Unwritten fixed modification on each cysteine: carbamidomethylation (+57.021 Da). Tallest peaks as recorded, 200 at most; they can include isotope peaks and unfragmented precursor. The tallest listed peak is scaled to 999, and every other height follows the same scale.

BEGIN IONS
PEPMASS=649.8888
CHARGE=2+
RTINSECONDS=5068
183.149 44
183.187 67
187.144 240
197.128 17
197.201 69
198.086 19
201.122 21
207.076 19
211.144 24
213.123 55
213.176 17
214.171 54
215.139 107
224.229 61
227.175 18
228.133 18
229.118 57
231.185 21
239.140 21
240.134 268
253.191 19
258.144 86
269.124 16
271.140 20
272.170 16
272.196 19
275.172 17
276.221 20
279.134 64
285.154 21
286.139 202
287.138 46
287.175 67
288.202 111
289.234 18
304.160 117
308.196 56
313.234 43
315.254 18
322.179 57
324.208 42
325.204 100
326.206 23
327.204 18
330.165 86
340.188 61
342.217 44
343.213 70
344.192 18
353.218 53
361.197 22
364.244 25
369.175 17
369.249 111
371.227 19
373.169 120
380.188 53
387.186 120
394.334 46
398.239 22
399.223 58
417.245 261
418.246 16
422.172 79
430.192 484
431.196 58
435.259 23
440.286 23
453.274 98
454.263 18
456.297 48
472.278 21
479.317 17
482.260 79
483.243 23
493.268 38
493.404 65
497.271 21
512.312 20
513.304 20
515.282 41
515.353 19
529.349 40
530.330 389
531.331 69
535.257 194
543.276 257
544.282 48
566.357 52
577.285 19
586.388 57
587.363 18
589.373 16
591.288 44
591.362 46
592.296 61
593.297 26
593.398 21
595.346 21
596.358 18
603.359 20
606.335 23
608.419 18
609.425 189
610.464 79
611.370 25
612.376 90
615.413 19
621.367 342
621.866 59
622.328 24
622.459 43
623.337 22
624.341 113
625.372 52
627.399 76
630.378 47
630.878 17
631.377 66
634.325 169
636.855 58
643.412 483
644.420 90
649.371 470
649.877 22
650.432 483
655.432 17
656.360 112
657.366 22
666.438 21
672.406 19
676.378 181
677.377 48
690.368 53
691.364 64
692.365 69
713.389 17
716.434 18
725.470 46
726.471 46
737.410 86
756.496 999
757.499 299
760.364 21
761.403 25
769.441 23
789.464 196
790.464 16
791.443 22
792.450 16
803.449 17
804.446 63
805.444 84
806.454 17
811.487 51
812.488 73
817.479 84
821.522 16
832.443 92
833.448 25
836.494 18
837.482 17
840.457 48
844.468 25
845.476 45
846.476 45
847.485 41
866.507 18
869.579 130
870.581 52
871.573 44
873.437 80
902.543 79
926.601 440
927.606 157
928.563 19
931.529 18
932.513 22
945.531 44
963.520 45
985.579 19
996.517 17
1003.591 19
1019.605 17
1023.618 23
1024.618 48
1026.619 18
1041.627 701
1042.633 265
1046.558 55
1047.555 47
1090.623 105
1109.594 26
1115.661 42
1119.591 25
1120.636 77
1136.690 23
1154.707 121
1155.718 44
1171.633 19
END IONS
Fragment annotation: 304.160 is y2 +ER, 417.245 is y3 +I, 530.330 is y4 +L, 643.412 is y5 +L, 756.496 is y6 +L, 869.579 is y7 +I, 926.601 is y8 +G, 1041.627 is y9 +D, 1154.707 is y10 +I, 258.144 is b2 +(carb)-TI, 373.169 is b3 +D, 430.192 is b4 +G, 543.276 is b5 +I, 656.360 is b6 +L, 769.441 is b7 +L, 513.304 is y4-NH3, 1023.618 is y9-H2O, 1136.690 is y10-H2O, 240.134 is b2-H2O, 515.282 is a5, 201.122 is internal ID-CO, 227.175 is internal IL, 229.118 is internal ID, 286.139 is internal IDG, 399.223 is internal IDGI, 418.246 is y3+i, 431.196 is b4+i, 531.331 is y4+i, 544.282 is b5+i, 644.420 is y5+i, 657.366 is b6+i, 757.499 is y6+i, 870.581 is y7+i, 927.606 is y8+i, 1042.633 is y9+i, 1155.718 is y10+i
Likeliest peptide: (carb)-TIDGILLLIER, 99%
PTMs: carbamylation on the N-terminus | Chemical formula: C58H103N15O18 | Calculated mass: 1297.7606 Da | Error: +1.9 ppm | Matched intensity: 43%

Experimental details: The material is from Homo sapiens. Conditions of this sample: strain: BT-474; material: cultured breast cancer cells; extract: full proteome, hydrophilic strong anion exchange fractionation; fraction: 12. The proteins were cleaved with trypsin. Acquired with HCD fragmentation.